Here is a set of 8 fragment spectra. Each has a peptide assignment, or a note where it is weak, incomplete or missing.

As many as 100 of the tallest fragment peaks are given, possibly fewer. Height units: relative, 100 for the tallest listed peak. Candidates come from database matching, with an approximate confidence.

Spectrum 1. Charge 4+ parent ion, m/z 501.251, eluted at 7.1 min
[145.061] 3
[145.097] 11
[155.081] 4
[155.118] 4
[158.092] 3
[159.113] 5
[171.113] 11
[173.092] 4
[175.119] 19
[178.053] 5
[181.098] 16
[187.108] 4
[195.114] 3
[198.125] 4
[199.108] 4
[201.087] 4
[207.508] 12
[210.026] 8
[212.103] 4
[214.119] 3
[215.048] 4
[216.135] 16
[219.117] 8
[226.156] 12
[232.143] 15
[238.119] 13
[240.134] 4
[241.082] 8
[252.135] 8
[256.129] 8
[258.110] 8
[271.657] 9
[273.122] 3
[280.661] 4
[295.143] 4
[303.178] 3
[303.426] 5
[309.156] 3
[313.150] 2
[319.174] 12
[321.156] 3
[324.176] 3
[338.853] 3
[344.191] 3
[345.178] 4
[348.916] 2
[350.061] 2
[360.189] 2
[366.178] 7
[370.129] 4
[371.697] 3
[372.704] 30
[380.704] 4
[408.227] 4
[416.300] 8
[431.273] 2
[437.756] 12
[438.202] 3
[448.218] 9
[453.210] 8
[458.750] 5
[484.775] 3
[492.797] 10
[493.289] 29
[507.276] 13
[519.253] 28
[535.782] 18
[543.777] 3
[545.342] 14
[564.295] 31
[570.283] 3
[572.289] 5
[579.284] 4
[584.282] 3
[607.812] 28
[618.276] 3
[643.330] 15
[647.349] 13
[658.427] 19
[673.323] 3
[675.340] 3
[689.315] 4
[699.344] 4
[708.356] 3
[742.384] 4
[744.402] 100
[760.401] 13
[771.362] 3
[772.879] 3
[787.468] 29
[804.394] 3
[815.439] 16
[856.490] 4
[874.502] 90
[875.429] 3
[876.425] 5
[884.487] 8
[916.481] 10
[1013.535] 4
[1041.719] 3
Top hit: no reliable match
Neutral mass: 2000.975 Da

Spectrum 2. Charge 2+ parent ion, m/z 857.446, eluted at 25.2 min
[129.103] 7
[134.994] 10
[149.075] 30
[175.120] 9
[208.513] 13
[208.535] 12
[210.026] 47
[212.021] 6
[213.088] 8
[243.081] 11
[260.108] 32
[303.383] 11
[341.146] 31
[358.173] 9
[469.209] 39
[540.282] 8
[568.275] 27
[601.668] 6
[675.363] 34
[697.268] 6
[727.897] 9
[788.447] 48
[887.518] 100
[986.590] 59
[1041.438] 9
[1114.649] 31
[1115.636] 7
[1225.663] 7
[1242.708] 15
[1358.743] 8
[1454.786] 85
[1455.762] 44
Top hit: MQPDQQVVINCAIVR
ID confidence: confident, 99%
Alternative assignments: none close
Mods: none | Calculated monoisotopic mass: 1712.8702 Da | Backbone bonds with an ion: 8 of 14 | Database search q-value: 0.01 | Protein match: Vasodilator-stimulated phosphoprotein (VASP, P50552) | Location: 54-68 | Neutral mass: 1712.877 Da | Order not shown by the fragments: M1-Q2, P3-D4, N10-V14
Explained peaks: 887.518 y8, 1454.786 y13, 986.590 y9, 788.447 y7, 469.209 internal QPDQ, 675.363 y6, 260.108 b2, 1114.649 y10, 341.146 internal QPD, 568.275 internal PDQQV, 1242.708 y11, 243.081 b2-NH3, 727.897 y13++, 175.120 y1, 213.088 internal PD

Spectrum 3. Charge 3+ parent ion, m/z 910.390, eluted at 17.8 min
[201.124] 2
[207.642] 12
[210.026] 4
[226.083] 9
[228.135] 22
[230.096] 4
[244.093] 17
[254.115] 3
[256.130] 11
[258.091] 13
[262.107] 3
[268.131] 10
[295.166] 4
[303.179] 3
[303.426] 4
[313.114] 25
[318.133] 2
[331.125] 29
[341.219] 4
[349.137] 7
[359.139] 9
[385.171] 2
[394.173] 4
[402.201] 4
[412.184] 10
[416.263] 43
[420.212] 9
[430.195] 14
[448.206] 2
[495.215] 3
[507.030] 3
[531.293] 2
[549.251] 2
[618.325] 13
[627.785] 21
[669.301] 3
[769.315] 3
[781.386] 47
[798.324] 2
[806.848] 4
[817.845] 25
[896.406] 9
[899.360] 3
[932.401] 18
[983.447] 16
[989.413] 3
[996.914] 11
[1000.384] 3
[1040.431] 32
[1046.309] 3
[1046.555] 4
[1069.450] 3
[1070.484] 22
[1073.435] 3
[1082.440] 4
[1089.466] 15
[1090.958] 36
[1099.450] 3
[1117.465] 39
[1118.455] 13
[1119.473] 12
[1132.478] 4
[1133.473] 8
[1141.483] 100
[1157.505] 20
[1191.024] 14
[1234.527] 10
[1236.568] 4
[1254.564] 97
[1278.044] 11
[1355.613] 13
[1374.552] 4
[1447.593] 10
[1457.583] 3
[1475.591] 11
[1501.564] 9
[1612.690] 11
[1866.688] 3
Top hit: SSSSVTTSETQPC[Carbamidomethyl]TPSSSDYSDLQR and a sodium ion in place of a proton (+21.982 Da), position not fixed by the fragments
ID confidence: probable, 90%
Alternative assignments: none close
Protein match: Vasodilator-stimulated phosphoprotein (VASP, P50552) | Location: 322-346 | Neutral mass: 2728.148 Da
Explained peaks: 1141.483 y20++, 1254.564 y11, 781.386 y6, 416.263 y3, 1117.465 b11, 1090.958 y19++, 1040.431 y18++, 331.125 b4-H2O, 1070.484 y9, 627.785 y11++, 1157.505 y10, 244.093 b3-H2O, 983.447 y8, 1089.466 a11, 1191.024 y21++, 430.195 b5-H2O, 258.091 internal PC[Carbamidomethyl], 618.325 y5, 1355.613 y12, 1475.591 b14, 996.914 y17++, 1278.044 y23++, 1612.690 y14, 1234.527 y22++, 896.406 y7, 359.139 internal PC[Carbamidomethyl]T, 420.212 a5, 349.137 b4, 1132.478 y20-H2O++, 1236.568 y11-H2O, 230.096 internal PC[Carbamidomethyl]-CO, 1082.440 y19-NH3++, 1374.552 b13, 806.848 y14++, 1457.583 b14-H2O, 989.413 b10, 1099.450 b11-H2O, 262.107 b3, 669.301 y12-H2O++, 303.179 y2, 549.251 b6, 798.324 y14-NH3++, 531.293 y4, 448.206 b5, 201.124 internal VT

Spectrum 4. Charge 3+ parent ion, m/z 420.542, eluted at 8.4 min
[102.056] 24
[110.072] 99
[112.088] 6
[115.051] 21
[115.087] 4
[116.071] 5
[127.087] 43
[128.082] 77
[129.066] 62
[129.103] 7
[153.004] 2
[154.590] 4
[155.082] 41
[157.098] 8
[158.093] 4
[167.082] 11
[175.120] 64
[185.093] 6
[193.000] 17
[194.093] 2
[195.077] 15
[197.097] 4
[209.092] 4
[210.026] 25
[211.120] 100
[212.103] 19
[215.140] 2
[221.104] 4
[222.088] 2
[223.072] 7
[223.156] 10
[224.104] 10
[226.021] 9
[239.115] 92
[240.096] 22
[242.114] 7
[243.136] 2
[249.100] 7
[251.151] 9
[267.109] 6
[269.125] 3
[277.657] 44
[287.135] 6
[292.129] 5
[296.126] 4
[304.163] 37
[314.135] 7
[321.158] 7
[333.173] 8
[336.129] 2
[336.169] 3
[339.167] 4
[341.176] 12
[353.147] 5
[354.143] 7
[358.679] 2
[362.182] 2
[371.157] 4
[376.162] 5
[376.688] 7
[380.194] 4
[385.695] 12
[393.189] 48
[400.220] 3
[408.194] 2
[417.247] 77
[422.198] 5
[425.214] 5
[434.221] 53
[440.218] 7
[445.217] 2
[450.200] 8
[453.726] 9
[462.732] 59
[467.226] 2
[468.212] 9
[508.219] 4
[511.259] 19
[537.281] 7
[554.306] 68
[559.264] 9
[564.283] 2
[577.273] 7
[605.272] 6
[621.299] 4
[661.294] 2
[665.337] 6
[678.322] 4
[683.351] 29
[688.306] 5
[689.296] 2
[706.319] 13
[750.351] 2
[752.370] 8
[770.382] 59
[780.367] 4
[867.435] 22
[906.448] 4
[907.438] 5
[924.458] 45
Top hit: no peptide assigned
Neutral mass: 1258.604 Da

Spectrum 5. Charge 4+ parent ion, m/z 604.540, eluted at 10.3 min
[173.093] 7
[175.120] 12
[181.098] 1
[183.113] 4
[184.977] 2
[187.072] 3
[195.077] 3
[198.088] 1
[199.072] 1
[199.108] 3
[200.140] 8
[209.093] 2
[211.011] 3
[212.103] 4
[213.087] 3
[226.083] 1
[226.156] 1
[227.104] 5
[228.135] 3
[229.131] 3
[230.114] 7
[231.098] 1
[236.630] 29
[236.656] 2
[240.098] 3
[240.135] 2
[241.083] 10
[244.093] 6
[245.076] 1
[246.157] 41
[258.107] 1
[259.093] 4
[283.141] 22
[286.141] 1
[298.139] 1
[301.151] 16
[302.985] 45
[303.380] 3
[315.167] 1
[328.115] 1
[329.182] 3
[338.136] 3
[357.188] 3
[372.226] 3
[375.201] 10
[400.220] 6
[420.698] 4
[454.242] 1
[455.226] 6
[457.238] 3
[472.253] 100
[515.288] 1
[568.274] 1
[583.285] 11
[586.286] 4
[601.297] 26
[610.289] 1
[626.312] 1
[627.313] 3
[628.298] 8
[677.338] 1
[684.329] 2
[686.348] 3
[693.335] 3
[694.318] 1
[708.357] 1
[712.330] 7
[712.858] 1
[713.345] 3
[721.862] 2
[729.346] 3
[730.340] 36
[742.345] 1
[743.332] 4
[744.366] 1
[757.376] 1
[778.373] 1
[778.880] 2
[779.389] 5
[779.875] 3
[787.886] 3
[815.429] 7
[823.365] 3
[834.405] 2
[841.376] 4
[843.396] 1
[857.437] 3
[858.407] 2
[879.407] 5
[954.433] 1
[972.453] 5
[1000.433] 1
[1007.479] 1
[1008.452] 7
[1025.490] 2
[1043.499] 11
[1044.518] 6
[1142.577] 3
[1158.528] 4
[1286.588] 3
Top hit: ATQVGEKTPKDESANQEEPEAR via the M+1 peak
ID confidence: possible, 60%
Alternative assignments: ATQVGEKTPKDESAN[Deamidated]QEEPEAR - unlikely, 25%; other - unlikely, 15%
Protein match: Vasodilator-stimulated phosphoprotein (VASP, P50552) | Location: 277-298 | Neutral mass: 2414.131 Da (M+1 peak)
Explained peaks, taking the likeliest candidate: 472.253 y4, 246.157 y2, 730.340 y6, 236.630 y4++, 601.297 y5, 283.141 b3-H2O, 301.151 b3, 175.120 y1, 583.285 y5-H2O, 375.201 y3, 241.083 internal EE-H2O, 200.140 internal QV-CO, 628.298 internal PKDESA, 173.093 b2, 815.429 b8, 712.330 y6-H2O, 230.114 internal TQ, 455.226 y4-NH3, 400.220 b4, 779.389 b15++ iso1, 227.104 internal EP, 420.698 y7-H2O++, 586.286 b6, 212.103 internal TQ-H2O, 743.332 y13-NH3++, 841.376 y7-NH3, 259.093 internal EE, 457.238 b5, 372.226 a4, 713.345 b14-NH3++, 199.108 internal TP, 229.131 y2-NH3, 228.135 internal QV, 240.098 internal QE-H2O, 357.188 y3-H2O, 686.348 b13++, 187.072 internal GE, 329.182 internal TQV, 721.862 b14++, 209.093 internal EP-H2O, 778.880 b15++, 834.405 b16-NH3++, 226.156 internal PK, 315.167 internal GEK, 298.139 internal PEA, 454.242 y4-H2O, 954.433 y8-H2O, 258.107 internal QE, 245.076 internal DE, 568.274 b6-H2O, 286.141 internal VGE, 181.098 internal TP-H2O, 677.338 b13-H2O++, 231.098 internal EE-CO, 712.858 b14-H2O++

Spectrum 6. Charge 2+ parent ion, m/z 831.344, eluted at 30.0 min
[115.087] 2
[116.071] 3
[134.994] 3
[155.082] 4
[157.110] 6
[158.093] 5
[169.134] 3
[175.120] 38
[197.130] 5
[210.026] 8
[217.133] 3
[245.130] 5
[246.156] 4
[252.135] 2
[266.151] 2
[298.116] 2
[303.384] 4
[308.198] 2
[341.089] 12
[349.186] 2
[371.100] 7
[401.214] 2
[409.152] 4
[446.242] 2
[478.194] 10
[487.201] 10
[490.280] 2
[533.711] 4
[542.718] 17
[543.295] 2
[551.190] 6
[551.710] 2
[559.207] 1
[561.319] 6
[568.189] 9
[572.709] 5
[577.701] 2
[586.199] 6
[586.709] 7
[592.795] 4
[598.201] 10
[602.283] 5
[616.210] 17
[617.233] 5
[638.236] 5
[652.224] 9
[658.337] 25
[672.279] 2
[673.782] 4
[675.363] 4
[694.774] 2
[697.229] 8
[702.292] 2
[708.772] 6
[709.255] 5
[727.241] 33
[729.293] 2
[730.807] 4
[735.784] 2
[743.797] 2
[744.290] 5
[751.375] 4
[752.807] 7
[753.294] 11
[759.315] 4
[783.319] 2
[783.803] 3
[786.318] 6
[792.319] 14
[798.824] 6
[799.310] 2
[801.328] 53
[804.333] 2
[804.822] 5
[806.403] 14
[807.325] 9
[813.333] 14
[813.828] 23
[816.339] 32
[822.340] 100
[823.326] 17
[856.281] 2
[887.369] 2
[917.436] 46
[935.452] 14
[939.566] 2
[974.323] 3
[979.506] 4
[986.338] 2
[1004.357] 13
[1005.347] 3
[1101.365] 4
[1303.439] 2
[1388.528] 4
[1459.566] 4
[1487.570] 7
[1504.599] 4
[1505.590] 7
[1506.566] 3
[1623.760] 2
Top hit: SGGGGLMEEMNAMLAR and a calcium ion in place of two protons (+37.947 Da), position not fixed by the fragments
ID confidence: probable, 90%
Alternative assignments: none close
Protein match: Vasodilator-stimulated phosphoprotein (VASP, P50552) | Location: 258-273 | Neutral mass: 1660.673 Da
Explained peaks: 822.340 p-H2O++, 917.436 y8-H2O, 175.120 y1, 727.241 b8, 658.337 y6-NH3, 542.718 y9-H2O++, 806.403 y7, 935.452 y8, 1487.570 b15, 157.110 y1-H2O, 561.319 y5, 617.233 y10++, 245.130 internal LM, 158.093 y1-NH3, 246.156 y2, 1101.365 b11, 1459.566 a15, 730.807 y13++, 759.315 y14++, 673.782 y11++, 675.363 y6, 856.281 b9, 298.116 b5-H2O, 702.292 y12++, 490.280 y4, 1303.439 b13

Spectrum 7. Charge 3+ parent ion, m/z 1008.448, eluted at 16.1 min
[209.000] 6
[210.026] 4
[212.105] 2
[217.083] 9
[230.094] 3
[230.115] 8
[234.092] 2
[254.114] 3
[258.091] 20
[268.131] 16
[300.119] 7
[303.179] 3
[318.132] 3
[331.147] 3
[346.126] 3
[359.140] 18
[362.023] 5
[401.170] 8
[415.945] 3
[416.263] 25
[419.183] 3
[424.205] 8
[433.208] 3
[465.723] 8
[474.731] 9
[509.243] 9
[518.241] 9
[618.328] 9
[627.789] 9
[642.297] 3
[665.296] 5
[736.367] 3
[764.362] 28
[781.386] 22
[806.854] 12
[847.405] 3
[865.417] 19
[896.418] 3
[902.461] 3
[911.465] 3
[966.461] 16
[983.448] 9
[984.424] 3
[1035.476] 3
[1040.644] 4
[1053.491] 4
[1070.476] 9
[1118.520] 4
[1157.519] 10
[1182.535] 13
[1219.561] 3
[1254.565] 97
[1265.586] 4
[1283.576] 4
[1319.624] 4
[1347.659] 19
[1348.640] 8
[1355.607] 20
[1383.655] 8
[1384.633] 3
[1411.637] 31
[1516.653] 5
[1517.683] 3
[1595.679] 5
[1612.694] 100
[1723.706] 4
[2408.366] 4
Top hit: [Carbamidomethyl]-MKSSSSVTTSETQPC[Carbamidomethyl]TPSSSDYSDLQR
ID confidence: possible, 45%
Alternative assignments: MK[Carbamidomethyl]SSSSVTTSETQPC[Carbamidomethyl]TPSSSDYSDLQR - unlikely, 25%; other - unlikely, 30%
The peaks do not settle the modification site.
Neutral mass: 3022.322 Da
Explained peaks, taking the likeliest candidate: 1612.694 y14, 1254.565 y11, 1411.637 b13, 764.362 b7, 416.263 y3, 781.386 y6, 258.091 internal PC[Carbamidomethyl], 1355.607 y12, 865.417 b8, 359.140 internal PC[Carbamidomethyl]T, 966.461 b9, 1182.535 b11, 806.854 y14++, 1157.519 y10, 627.789 y11++, 474.731 b9-H2O++, 983.448 y8, 1070.476 y9, 518.241 b10-H2O++, 618.328 y5, 217.083 internal SE, 230.115 internal TQ, 424.205 b8-H2O++, 1383.655 a13, 300.119 internal TSE-H2O, 665.296 b6, 1595.679 y14-NH3, 1283.576 b12, 1265.586 b12-H2O, 1053.491 b10, 1723.706 y15-NH3, 896.418 y7, 847.405 b8-H2O, 303.179 y2, 1035.476 b10-H2O, 736.367 a7, 318.132 internal TSE, 642.297 b12++, 433.208 b8++, 212.105 internal TQ-H2O

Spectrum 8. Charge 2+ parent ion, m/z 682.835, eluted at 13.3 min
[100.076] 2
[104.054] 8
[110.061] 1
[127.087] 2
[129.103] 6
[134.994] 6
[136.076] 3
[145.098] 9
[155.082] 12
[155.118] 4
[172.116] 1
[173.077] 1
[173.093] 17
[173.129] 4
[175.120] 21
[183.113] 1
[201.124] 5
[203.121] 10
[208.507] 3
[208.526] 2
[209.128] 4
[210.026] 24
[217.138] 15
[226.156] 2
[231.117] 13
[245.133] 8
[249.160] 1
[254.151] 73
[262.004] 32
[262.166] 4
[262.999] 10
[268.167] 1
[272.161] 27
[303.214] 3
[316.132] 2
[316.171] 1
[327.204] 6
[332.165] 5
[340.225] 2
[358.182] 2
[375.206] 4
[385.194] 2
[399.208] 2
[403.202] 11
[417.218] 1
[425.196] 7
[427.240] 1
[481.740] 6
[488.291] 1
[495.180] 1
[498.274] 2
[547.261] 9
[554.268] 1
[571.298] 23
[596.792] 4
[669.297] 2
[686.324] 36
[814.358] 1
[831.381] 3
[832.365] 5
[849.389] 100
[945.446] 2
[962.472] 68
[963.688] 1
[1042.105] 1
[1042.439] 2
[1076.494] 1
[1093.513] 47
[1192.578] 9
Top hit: ATVMLYDD[Dehydrated]GNKR
ID confidence: probable, 85%
Alternative assignments: other - unlikely, 15%
Mods: dehydration on D8 | Calculated monoisotopic mass: 1363.6554 Da | Backbone bonds with an ion: 8 of 11 | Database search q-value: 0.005 | Protein match: Vasodilator-stimulated phosphoprotein (VASP, P50552) | Location: 11-22 | Neutral mass: 1363.655 Da | Order not shown by the fragments: A1-T2, D8-N10
Explained peaks: 849.389 y7, 254.151 b3-H2O, 962.472 y8, 1093.513 y9, 686.324 y6, 272.161 b3, 571.298 y5, 175.120 y1, 173.093 b2, 217.138 internal ML-CO, 231.117 internal VM, 155.082 b2-H2O, 403.202 b4, 203.121 internal VM-CO, 145.098 a2, 1192.578 y10, 547.261 y9++, 245.133 internal ML, 104.054 immonium M, 425.196 y7++, 481.740 y8++, 332.165 internal TVM, 201.124 internal TV, 832.365 y7-NH3, 596.792 y10++, 173.129 internal TV-CO, 375.206 a4, 303.214 y2, 831.381 y7-H2O, 136.076 immonium Y, 669.297 y6-NH3, 498.274 b5-H2O, 385.194 b4-H2O, 945.446 y8-NH3, 1076.494 y9-NH3, 554.268 y5-NH3, 183.113 internal TV-H2O

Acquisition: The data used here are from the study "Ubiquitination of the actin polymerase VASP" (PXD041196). The sample comes from Homo sapiens. Myc-VASP immunoprecipitated from HEK293 cells, SDS-PAGE band excised, reduced, alkylated, in-gel digested with ArgC or trypsin, C18 desalted; Easy nLC 1200 with PepMap C18, 45 min gradient, Q Exactive HF DDA top15 HCD. Experimental condition: strain: HEK293; material: immunoprecipitated Myc-VASP gel band; genotype: overexpression of Myc-tagged human VASP; treatment: MG-132; dose: 10 µM; time: 1 h; extract: Myc immunoprecipitation. The enzyme used for digestion was trypsin. How were the spectra acquired? On Q Exactive HF, using HCD.